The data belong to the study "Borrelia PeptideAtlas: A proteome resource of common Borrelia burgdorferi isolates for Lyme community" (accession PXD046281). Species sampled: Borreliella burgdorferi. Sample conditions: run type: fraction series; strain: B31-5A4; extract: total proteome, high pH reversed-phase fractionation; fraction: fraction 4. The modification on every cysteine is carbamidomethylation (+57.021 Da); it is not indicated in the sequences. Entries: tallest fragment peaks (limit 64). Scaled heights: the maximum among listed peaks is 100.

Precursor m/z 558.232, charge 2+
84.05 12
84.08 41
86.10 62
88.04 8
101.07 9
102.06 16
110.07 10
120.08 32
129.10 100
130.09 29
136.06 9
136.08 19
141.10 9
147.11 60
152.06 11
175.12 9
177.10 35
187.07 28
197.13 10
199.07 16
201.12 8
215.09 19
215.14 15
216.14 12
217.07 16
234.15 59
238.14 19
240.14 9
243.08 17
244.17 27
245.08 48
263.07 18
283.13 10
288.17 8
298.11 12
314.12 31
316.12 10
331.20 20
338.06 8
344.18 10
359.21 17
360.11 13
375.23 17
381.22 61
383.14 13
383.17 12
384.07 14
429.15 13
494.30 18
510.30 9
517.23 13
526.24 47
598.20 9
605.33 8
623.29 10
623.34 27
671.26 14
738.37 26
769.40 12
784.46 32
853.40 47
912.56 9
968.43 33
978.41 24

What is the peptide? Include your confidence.
M[Oxidation]DN[Deamidated]DEIFSK [confident, 99%]

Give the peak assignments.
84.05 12 imm(E-H2O)
84.08 41 imm(K-NH3)
86.10 62 imm(L/I)
88.04 8 imm(D)
101.07 9 none
102.06 16 imm(E)
110.07 10 none
120.08 32 imm(F)
129.10 100 y1-H2O
130.09 29 y1-NH3
136.06 9 none
136.08 19 none
141.10 9 none
147.11 60 y1
152.06 11 none
175.12 9 none
177.10 35 none
187.07 28 none
197.13 10 none
199.07 16 b2-CH4SO
201.12 8 none
215.09 19 none
215.14 15 none
216.14 12 y2-H2O
217.07 16 none
234.15 59 y2
238.14 19 none
240.14 9 none
243.08 17 none
244.17 27 none
245.08 48 none
263.07 18 b2
283.13 10 none
288.17 8 none
298.11 12 none
314.12 31 none
316.12 10 none
331.20 20 none
338.06 8 none
344.18 10 none
359.21 17 none
360.11 13 internal N[Deamidated]DE
375.23 17 none
381.22 61 y3
383.14 13 none
383.17 12 none
384.07 14 none
429.15 13 none
494.30 18 y4
510.30 9 none
517.23 13 none
526.24 47 p-CH4SO++
598.20 9 none
605.33 8 y5-H2O
623.29 10 none
623.34 27 y5
671.26 14 b6-CH4SO
738.37 26 y6
769.40 12 none
784.46 32 none
853.40 47 y7
912.56 9 none
968.43 33 y8
978.41 24 none

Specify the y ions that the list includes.
y1, y2, y3, y4, y5, y6, y7 and y8.

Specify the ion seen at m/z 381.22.
Ion: y3. m/z: 381.22. Corresponds to the last 3 residues (FSK), charge 1+.